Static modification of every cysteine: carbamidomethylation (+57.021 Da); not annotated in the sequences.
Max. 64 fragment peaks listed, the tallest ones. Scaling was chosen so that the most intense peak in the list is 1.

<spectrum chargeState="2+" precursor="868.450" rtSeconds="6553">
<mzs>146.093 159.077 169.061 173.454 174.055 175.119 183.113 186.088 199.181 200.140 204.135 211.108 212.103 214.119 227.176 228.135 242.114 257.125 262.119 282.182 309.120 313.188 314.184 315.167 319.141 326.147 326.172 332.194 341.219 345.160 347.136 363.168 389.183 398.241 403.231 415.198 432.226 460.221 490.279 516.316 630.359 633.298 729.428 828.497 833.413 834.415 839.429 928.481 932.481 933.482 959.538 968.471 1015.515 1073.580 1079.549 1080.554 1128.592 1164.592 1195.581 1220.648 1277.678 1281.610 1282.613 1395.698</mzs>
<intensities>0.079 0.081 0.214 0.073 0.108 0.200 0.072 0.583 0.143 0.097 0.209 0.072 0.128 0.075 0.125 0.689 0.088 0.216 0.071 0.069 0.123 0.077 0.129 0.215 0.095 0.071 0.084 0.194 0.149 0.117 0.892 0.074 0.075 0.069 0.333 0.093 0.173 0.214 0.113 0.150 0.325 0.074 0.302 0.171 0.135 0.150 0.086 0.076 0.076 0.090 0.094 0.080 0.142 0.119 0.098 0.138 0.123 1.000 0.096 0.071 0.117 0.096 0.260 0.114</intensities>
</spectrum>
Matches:
1. GQASATFNMVVNLAQGK | very likely
Elemental formula: C74H122N22O24S; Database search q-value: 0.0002; From protein: D-galactose/methyl-galactoside binding periplasmic protein MglB (mglB, D5RD12); Location: 294-310; Protein's organism: Fusobacterium nucleatum; Residues the ladder does not order: G1-Q2, S4-A5, G16-K17
Peak labels: 169.061 b2-NH3, 186.088 b2, 204.135 y2, 257.125 b3, 313.188 internal VVN, 314.184 y3-H2O, 315.167 y3-NH3, 326.147 b4-H2O, 332.194 y3, 345.160 internal NMV, 363.168 internal TFN, 398.241 internal VNLA, 403.231 y4, 415.198 b5, 516.316 y5, 630.359 y6, 729.428 y7, 828.497 y8, 959.538 y9, 1073.580 y10, 1220.648 y11
Apparently also in the isolation window: LNILSDFVTVNENTR (2+), giving 175.119 y1, 228.135 b2, 341.219 b3, 633.298 y5, 833.413 y7, 932.481 y8, 1079.549 y9, 1281.610 y11

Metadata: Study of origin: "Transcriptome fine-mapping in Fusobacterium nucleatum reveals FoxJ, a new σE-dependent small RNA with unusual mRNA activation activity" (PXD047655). Sample species: Fusobacterium nucleatum subsp. nucleatum ATCC 23726. The peptides result from digestion with trypsin. Instrument and fragmentation method: Orbitrap Fusion, HCD.